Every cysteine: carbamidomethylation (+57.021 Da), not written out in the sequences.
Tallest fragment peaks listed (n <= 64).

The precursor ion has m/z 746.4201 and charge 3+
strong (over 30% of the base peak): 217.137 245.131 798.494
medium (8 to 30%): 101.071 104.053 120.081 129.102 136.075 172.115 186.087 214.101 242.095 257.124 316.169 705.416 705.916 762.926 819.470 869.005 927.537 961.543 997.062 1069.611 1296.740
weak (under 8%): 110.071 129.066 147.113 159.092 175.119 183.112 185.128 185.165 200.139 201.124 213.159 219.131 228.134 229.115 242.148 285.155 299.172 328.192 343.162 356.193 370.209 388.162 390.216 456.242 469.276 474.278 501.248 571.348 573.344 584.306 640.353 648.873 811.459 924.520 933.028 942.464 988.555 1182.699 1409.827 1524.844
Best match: MIAGQVLDINLAAEPKVNRGK 0.99
Chemical formula: C97H169N29O29S; Error: +1.0 ppm; Matched intensity: 79%; Bond coverage: 15 of 20; Protein: Heterogeneous nuclear ribonucleoproteins C1/C2 (HNRNPC, P07910)
Annotated peaks:
101.071 → imm. Q
104.053 → imm. M
129.066 → int. AG
129.102 → y1-H2O
147.113 → y1
185.128 → int. IA
185.165 → int. VL-CO
186.087 → int. GQ
200.139 → int. QV-CO
213.159 → int. VL
217.137 → a2
228.134 → int. QV
242.148 → int. IAG
245.131 → b2
257.124 → int. AGQ
285.155 → int. GQV
299.172 → int. NLA
316.169 → b3
343.162 → int. DIN
356.193 → int. AGQV
370.209 → int. IAGQ
456.242 → int. QVLD
474.278 → y4
501.248 → b5
573.344 → y5
640.353 → y12-NH3 2+
648.873 → y12 2+
705.416 → y13 2+
705.916 → y13 2+ M+1
762.926 → y14 2+
798.494 → y7
819.470 → y15 2+
869.005 → y16 2+
924.520 → y17-NH3 2+
927.537 → y8
933.028 → y17 2+
961.543 → y18 2+
988.555 → y19-NH3 2+
997.062 → y19 2+
1069.611 → y10
1182.699 → y11
1296.740 → y12
1409.827 → y13
1524.844 → y14

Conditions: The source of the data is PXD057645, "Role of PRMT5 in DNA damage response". Species of origin: Homo sapiens. The digesting enzyme was trypsin. Precursors were fragmented using HCD; instrument: Orbitrap Exploris 240.